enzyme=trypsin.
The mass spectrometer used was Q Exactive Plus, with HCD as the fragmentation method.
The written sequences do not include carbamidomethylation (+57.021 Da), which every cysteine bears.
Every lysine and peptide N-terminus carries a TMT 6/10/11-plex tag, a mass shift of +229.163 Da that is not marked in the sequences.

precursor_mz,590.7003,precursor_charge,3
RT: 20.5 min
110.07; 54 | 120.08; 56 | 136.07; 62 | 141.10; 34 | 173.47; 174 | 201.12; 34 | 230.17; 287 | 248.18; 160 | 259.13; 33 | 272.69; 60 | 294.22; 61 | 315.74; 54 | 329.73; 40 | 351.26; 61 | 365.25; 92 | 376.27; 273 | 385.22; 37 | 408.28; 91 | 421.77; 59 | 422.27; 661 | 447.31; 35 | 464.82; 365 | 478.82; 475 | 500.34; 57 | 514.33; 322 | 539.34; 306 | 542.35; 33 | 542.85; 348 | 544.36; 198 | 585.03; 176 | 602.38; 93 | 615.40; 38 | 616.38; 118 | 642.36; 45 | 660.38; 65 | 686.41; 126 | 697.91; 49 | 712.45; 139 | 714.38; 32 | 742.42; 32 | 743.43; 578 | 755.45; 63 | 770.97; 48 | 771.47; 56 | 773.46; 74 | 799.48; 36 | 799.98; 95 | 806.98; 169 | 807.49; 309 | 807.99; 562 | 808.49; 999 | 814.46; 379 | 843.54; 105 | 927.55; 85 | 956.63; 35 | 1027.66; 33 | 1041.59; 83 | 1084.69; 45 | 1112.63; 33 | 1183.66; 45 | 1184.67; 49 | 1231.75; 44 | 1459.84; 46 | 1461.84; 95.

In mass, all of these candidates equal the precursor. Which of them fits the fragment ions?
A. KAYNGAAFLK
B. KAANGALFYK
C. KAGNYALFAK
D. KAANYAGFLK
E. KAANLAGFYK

Option: E; peptide: KAANLAGFYK. Totals of matched b and y ions: 6 for A, 18 for B, 7 for C, 11 for D and 23 for E.

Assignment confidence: 0.99
Assigned peaks:
376.27,y1
539.34,y2
686.41,y3
743.43,y4
814.46,y5
927.55,y6
1041.59,y7
1112.63,y8
1183.66,y9
294.22,b1 2+
329.73,b2 2+
365.25,b3 2+
843.54,b4
422.27,b4 2+
956.63,b5
478.82,b5 2+
1027.66,b6
514.33,b6 2+
1084.69,b7
542.85,b7 2+
1231.75,b8
616.38,b8 2+
697.91,b9 2+
585.03,precursor-NH3 3+
120.08,immonium F
136.07,immonium Y
230.17,tag ion
1184.67,y9 13C